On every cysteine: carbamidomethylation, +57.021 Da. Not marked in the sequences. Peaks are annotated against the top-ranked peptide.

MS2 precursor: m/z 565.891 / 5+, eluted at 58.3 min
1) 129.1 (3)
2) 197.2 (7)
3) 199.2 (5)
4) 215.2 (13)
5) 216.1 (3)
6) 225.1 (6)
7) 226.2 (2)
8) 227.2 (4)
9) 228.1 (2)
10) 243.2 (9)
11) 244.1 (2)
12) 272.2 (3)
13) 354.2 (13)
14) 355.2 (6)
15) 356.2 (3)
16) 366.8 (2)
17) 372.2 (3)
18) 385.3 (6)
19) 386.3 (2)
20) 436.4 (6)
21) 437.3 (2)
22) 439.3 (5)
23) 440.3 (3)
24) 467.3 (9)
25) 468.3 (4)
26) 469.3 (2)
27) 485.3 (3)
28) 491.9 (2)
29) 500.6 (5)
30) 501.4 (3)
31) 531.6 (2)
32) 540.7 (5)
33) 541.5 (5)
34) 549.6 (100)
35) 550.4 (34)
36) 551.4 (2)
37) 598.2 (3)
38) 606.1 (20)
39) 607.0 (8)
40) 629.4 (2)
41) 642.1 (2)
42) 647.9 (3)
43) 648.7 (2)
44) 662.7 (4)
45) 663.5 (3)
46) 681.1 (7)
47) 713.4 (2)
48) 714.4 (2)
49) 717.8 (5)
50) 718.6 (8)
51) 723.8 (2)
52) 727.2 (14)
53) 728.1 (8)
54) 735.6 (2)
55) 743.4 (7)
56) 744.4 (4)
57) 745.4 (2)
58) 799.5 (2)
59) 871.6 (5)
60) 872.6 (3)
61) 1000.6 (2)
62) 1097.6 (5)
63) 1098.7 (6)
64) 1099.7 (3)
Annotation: y9+ at 1097.6, y9++ at 549.6, y12+++ +EAT at 467.3, y6-H2O+ at 713.4, y13-NH3++ at 727.2
Interpretation: TSELQVQVEDVKAEATQHTEGLEKR
ID confidence: 90%
Calculated mass: 2824.4203 Da
Intensity explained: 31%
Bond coverage: 2 of 24
Protein: Uncharacterized protein (TGME49_239300, S8GG84)
Residues: 722-746
Species: Toxoplasma gondii
Precursor neutral mass: 2824.419 Da

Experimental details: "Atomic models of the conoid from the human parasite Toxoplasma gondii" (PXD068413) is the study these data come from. The sample derives from Toxoplasma gondii. The peptides come from proteins digested with trypsin. The peptides were measured on Orbitrap Eclipse. Fragment masses are of low resolution, good to about 0.5 m/z.